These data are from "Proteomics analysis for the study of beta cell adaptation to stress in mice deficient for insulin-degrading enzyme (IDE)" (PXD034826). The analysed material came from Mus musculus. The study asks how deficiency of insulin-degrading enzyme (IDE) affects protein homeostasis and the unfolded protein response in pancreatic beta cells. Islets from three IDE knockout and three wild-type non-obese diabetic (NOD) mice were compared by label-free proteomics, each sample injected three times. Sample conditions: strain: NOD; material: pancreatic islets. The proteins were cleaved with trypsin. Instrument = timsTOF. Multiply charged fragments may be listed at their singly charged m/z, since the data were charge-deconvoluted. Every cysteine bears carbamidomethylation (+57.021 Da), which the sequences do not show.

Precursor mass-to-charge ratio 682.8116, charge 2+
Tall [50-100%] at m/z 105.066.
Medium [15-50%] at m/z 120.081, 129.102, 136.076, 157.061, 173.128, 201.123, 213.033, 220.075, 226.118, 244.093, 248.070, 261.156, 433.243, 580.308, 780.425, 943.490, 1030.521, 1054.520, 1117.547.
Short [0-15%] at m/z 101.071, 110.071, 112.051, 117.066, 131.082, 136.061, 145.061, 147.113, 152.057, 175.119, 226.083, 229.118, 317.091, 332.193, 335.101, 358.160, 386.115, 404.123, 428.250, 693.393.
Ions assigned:
m/z 147.113: y1
m/z 261.156: y2
m/z 332.193: y3
m/z 433.243: y4
m/z 580.308: y5
m/z 693.393: y6
m/z 780.425: y7
m/z 943.490: y8
m/z 1030.521: y9
m/z 1117.547: y10
m/z 248.070: b2
m/z 335.101: b3
m/z 129.102: y1-H2O
m/z 317.091: b3-H2O
m/z 404.123: b4-H2O
m/z 220.075: a2
m/z 173.128: int. SL-CO
m/z 201.123: int. SL
m/z 120.081: F immonium
m/z 136.076: Y immonium
Top hit: SCSSYSLFTANK - high, 99%
Chemical formula: C58H89N15O21S
Mass error: +0.6 ppm
Cleavages seen: 10 of 11
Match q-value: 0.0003
Protein match: Pancreatic triacylglycerol lipase (Pnlip, Q6P8U6)
Taxon: Mus musculus
Neutral mass: 1363.609 Da
Peptide ends: one end was not made by the enzyme
Residues whose order the peaks leave open: S1-C2